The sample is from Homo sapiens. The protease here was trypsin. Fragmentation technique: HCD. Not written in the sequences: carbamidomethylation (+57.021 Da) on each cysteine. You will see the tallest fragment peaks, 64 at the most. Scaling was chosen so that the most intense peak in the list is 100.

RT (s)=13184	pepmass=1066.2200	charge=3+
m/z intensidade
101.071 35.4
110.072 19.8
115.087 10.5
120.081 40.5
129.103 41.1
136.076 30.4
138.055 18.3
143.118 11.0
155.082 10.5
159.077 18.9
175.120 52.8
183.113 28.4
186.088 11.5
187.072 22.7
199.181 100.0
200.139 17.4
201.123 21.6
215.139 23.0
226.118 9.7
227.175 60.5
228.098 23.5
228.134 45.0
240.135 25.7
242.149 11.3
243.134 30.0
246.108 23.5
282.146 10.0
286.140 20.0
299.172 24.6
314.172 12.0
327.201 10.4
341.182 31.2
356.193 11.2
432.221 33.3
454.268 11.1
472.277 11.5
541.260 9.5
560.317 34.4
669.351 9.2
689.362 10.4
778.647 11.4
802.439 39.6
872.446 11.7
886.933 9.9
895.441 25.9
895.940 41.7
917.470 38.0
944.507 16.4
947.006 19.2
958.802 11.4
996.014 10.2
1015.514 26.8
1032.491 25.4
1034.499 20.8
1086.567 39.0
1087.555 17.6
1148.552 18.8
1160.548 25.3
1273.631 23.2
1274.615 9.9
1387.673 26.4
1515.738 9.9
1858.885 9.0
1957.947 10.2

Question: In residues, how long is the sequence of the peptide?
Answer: It has 28 residues.

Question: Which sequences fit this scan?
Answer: LLTGSLEAVQVQVDN[Deamidated]LQNLQDDLEKQER [0.85]; LLTGSLEAVQVQVDNLQNLQDDLEKQER at M+1 [0.05]

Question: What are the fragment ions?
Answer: 101.071 = Imm-Q, 175.120 = y1, 199.181 = a2, 227.175 = b2, 228.098 = internal TGS-H2O, 246.108 = internal TGS, 299.172 = internal AVQ, 314.172 = internal LEA, 327.201 = internal VQV, 356.193 = internal QVQ, 432.221 = y3, 454.268 = b5-H2O, 472.277 = b5, 560.317 = y4, 689.362 = y5, 802.439 = y6, 872.446 = y14^2, 917.470 = y7, 1032.491 = y8, 1034.499 = y17-H2O^2, 1148.552 = y19-NH3^2, 1160.548 = y9, 1273.631 = y10, 1387.673 = y11, 1515.738 = y12, 1858.885 = y15, 1957.947 = y16

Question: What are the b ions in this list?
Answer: b2 and b5.

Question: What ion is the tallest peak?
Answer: m/z: 199.181 | Ion: a2 | Description: the first 2 residues (LL), charge 1+, minus CO